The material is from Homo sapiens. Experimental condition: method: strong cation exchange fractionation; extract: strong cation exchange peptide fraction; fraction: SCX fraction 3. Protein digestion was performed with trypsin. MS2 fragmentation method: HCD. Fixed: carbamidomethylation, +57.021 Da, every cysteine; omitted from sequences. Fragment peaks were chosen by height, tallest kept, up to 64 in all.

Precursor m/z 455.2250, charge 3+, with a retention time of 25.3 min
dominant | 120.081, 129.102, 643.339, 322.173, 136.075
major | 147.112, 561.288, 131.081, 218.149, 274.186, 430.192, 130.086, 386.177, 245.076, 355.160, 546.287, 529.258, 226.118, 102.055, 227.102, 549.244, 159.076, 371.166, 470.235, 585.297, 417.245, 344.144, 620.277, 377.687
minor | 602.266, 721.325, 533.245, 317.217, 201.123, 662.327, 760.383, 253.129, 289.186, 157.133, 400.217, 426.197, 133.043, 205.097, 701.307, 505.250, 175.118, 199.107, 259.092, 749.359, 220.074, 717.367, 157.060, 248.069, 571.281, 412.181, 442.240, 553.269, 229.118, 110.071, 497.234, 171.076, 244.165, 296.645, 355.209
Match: N[Deamidated]NRFSTPEQAAK, probability 70%; else NN[Deamidated]RFSTPEQAAK, probability 30%
Source protein: Heterogeneous nuclear ribonucleoprotein L (HNRNPL, P14866); Position in protein: 482-493; Organism: Homo sapiens
Ion assignments, assuming the first: immonium E at 102.055, immonium F at 120.081, y1-H2O at 129.102, y1-NH3 at 130.086, y1 at 147.112, internal TP at 199.107, y2-NH3 at 201.123, y2 at 218.149, internal PE at 227.102, y3 at 289.186, y6^2+ at 322.173, internal PEQ at 355.160, b3 at 386.177, y4-NH3 at 400.217, y4 at 417.245, internal PEQA at 426.197, internal PEQAA at 497.234, a4 at 505.250, y5-NH3 at 529.258, b4 at 533.245, y5 at 546.287, b5-H2O at 602.266, b5 at 620.277, y6 at 643.339, b6 at 721.325